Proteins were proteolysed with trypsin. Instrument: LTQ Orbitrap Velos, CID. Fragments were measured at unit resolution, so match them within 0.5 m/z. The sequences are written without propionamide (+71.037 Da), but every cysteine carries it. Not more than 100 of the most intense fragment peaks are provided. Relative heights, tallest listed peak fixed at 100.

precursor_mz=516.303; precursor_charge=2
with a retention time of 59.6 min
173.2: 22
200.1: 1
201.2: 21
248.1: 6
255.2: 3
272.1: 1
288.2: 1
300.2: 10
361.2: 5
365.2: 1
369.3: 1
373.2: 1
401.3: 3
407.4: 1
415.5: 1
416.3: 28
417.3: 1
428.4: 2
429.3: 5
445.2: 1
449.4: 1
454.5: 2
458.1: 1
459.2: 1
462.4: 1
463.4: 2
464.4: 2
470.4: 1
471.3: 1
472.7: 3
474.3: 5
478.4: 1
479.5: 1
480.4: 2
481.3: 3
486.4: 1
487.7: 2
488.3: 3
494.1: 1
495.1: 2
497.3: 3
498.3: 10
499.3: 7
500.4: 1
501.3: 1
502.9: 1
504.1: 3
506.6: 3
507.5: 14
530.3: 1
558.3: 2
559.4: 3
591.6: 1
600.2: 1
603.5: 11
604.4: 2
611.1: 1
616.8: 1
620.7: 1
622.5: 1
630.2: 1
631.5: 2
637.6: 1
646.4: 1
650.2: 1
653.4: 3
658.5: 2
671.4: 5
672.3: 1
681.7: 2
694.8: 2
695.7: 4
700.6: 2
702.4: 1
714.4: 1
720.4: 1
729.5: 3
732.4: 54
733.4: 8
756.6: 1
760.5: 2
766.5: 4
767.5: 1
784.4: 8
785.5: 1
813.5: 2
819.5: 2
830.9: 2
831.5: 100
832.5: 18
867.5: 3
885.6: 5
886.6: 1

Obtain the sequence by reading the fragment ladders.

The precursor has m/z 516.303 and charge 2+, which gives a neutral mass of 1030.591 Da.

For the y series, read from the C-terminus and start from water plus a proton (19.018):
y2 248.1: +229.1 = maybe D + N, or K/Q + T; order not shown
y3 361.2: +113.1 = L/I
y4 474.3: +113.1 = L/I
y5 603.5: +129.2 = E
y6 732.4: +128.9 = E
y7 831.5: +99.1 = V
From the last y ion to the intact peptide (MH+): 200.1 = maybe A + E, or L/I + S, or T + V; order not shown

b series, N-terminal residue first, counted from a proton (1.007):
b2 201.2: +200.2 = maybe A + E, or L/I + S, or T + V; order not shown
b3 300.2: +99.0 = V
b4 429.3: +129.1 = E
b5 558.3: +129.0 = E
b6 671.4: +113.1 = L/I
b7 784.4: +113.0 = L/I
b8 885.6: +101.2 = T
Delta mass, final b ion to full peptide (MH+ minus water): 128.0 = K/Q

The steps fix <gap 200.2>VEELLT(K/Q), where a mass stands for residues that they leave open. Any L could be I.

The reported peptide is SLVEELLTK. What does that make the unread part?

200.2: SL, 200.116 by calculation
Whole peptide: calculated 1030.591 Da, measured 1030.591.

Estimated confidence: 99%
Marked peaks:
mz,ion
173.2,a2+
201.2,b2+
248.1,y2+
300.2,b3+
361.2,y3+
401.3,a4+
416.3,y7++
429.3,b4+
474.3,y4+
507.5,prec-H2O++
558.3,b5+
603.5,y5+
604.4,y5+ isotope
653.4,b6-H2O+
671.4,b6+
672.3,b6+ isotope
732.4,y6+
733.4,y6+ isotope
766.5,b7-H2O+
767.5,b7-H2O+ isotope
784.4,b7+
785.5,b7+ isotope
813.5,y7-H2O+
831.5,y7+
832.5,y7+ isotope
867.5,b8-H2O+
885.6,b8+
886.6,b8+ isotope